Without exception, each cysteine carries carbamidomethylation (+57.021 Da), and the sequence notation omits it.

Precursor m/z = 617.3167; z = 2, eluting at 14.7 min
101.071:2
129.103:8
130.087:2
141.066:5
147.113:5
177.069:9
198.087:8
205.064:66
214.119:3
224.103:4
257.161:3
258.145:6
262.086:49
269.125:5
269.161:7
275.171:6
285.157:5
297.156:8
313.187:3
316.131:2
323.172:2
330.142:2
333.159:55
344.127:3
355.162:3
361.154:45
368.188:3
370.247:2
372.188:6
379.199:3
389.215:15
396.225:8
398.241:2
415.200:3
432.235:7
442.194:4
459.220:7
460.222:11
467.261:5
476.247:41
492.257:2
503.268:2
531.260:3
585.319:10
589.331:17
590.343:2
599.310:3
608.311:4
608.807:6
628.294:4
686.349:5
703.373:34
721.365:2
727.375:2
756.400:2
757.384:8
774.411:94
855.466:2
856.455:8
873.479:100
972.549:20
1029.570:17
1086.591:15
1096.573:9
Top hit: M(ox)GGVVANISNQK (0.99)
PTMs: oxidation on M1; Chemical formula: C50H88N16O18S; Precursor mass error: +0.4 ppm; Explained intensity: 91%; Bonds covered: 11 of 11; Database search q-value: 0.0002; Protein match: Outer membrane lipoprotein Slp, putative (VC_1987, Q9KQL1); Taxon: Vibrio cholerae; Measured neutral mass: 1232.619 Da
Fragment ions:
101.071:2 Imm-Q
129.103:8 y1-H2O
130.087:2 y1-NH3
141.066:5 b2-CH4SO
147.113:5 y1
177.069:9 a2
198.087:8 b3-CH4SO
205.064:66 b2
214.119:3 int. GGV
224.103:4 ?
257.161:3 y2-H2O
258.145:6 y2-NH3
262.086:49 b3
269.125:5 ?
269.161:7 ?
275.171:6 y2
285.157:5 int. VAN
297.156:8 b4-CH4SO
313.187:3 int. GGVV
316.131:2 ?
323.172:2 ?
330.142:2 int. SNQ
333.159:55 a4
344.127:3 ?
355.162:3 ?
361.154:45 b4
368.188:3 ?
370.247:2 ?
372.188:6 y3-NH3
379.199:3 y7-NH3^2
389.215:15 y3
396.225:8 b5-CH4SO
398.241:2 int. VANI
415.200:3 ?
432.235:7 ?
442.194:4 ?
459.220:7 y4-NH3
460.222:11 b5
467.261:5 b6-CH4SO
476.247:41 y4
492.257:2 ?
503.268:2 a6
531.260:3 b6
585.319:10 precursor-CH4SO^2
589.331:17 y5
590.343:2 ?
599.310:3 ?
608.311:4 precursor-H2O^2
608.807:6 precursor-NH3^2
628.294:4 ?
686.349:5 y6-NH3
703.373:34 y6
721.365:2 ?
727.375:2 ?
756.400:2 y7-H2O
757.384:8 y7-NH3
774.411:94 y7
855.466:2 y8-H2O
856.455:8 y8-NH3
873.479:100 y8
972.549:20 y9
1029.570:17 y10
1086.591:15 y11
1096.573:9 ?

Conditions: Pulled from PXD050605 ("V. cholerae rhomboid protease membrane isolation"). The sample is from Vibrio cholerae O1 biovar El Tor str. N16961. The digest was prepared with trypsin. Acquired on Orbitrap Fusion Lumos.